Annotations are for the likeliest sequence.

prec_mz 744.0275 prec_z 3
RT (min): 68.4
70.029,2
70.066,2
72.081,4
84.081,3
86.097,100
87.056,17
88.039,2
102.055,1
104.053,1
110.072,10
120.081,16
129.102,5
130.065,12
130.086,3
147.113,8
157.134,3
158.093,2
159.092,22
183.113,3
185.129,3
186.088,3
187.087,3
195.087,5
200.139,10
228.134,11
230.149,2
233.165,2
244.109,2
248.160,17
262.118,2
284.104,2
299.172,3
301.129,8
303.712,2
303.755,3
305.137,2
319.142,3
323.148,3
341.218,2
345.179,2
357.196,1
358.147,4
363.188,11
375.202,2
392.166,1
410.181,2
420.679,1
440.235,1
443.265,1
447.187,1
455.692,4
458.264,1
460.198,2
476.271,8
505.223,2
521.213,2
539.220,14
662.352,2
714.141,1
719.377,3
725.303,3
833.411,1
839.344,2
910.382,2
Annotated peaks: 147.113 = y_1+ +K | 248.160 = y_2+ +T | 363.188 = y_3+ +D | 476.271 = y_4+ +I | 662.352 = y_5+ +W | 719.377 = y_6+ +G | 833.411 = y_7+ +N | 195.087 = b_2+ +HG | 323.148 = b_3+ +Q | 410.181 = b_4+ +S | 539.220 = b_5+ +E | 725.303 = b_6+ +W | 839.344 = b_7+ +N | 910.382 = b_8+ +A | 455.692 = b_8++ | 129.102 = y_1-H2O+ | 130.086 = y_1-NH3+ | 230.149 = y_2-H2O+ | 345.179 = y_3-H2O+ | 458.264 = y_4-H2O+ | 305.137 = b_3-H2O+ | 392.166 = b_4-H2O+ | 521.213 = b_5-H2O+ | 447.187 = b_8-NH3++ | 157.134 = internal AL-CO | 158.093 = internal GQ-CO | 185.129 = internal AL | 186.088 = internal GQ | 200.139 = internal LN-CO | 228.134 = internal LN | 244.109 = internal GW | 262.118 = internal FN | 299.172 = internal NAL | 301.129 = internal WN | 319.142 = internal FNG | 341.218 = internal LNL | 357.196 = internal GWI | 375.202 = internal NLF | 505.223 = internal FNGW | 84.081 = imm(K-NH3) | 86.097 = imm(L/I) | 87.056 = imm(N) | 88.039 = imm(D) | 102.055 = imm(E) | 110.072 = imm(H) | 120.081 = imm(F) | 159.092 = imm(W)
Ranked matches:
* HGQSEWNALNLFNGWIDTK: 0.99
PTMs: none | Molecular formula: C101H144N28O30 | Theoretical neutral mass: 2229.0603 Da | Mass error: +0.2 ppm | Intensity explained: 87% | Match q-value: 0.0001 | Protein: 2,3-bisphosphoglycerate-dependent phosphoglycerate mutase (gpmA, A0A3F3HHC1) | Protein positions: 9-27 | Species: Fructobacillus tropaeoli | Stretches of unproven order: H1-G2, L9-F12

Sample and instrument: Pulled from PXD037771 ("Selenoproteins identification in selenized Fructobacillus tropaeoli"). Source organism: Fructobacillus tropaeoli. The sample: strain: CRL 2034; material: cell-free extract; medium: MRSf; time: 24 h growth; extract: size-exclusion chromatography selenium peak fraction, trypsin digest. The digest was prepared with trypsin. Acquisition details: instrument Q Exactive HF, fragmentation HCD.